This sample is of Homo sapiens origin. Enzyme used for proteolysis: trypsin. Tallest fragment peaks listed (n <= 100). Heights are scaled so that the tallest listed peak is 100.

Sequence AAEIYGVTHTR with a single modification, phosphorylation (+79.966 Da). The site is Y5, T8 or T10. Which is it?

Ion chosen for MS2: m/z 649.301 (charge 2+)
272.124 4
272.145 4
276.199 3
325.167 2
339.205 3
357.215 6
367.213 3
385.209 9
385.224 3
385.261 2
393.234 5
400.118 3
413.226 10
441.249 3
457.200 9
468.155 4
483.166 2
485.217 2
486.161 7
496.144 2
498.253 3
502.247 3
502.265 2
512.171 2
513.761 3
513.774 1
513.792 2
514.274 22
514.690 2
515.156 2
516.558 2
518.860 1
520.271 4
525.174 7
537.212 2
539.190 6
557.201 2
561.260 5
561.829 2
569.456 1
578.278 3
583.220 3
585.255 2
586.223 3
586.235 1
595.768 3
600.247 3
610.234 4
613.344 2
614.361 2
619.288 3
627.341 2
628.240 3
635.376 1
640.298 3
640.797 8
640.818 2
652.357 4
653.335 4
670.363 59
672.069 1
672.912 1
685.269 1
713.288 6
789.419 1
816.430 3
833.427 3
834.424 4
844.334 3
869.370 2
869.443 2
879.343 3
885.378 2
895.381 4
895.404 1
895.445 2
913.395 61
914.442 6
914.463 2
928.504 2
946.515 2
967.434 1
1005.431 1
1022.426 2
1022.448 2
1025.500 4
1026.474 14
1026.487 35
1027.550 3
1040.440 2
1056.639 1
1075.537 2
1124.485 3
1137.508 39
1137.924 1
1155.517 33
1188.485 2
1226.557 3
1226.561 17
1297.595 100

The peptide is AAEIY(ph)GVTHTR; the site is Y5. The site that agrees with y4 at 514.274, b5 at 628.240 and y6 at 670.363 is Y5 and not T8. The modification must be on Y5, not on T10, to fit y3 at 413.226, y4 at 514.274 and y6 at 670.363.

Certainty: 99%
Fragment ions: 413.226 y3, 514.274 y4, 613.344 y5, 670.363 y6, 913.395 y7, 457.200 y7++, 1026.474 y8, 1155.517 y9, 1226.557 y10, 272.124 b3, 385.209 b4, 628.240 b5, 685.269 b6, 885.378 b8, 1022.426 b9, 652.357 y6-H2O, 653.335 y6-NH3, 895.381 y7-H2O, 1137.508 y9-H2O, 610.234 b5-H2O, 357.215 a4, 600.247 a5, 640.298 p-H2O++, 640.797 p-NH3++, 1297.595 p, 468.155 internal EIY(ph)-H2O, 486.161 internal EIY(ph), 557.201 internal AEIY(ph)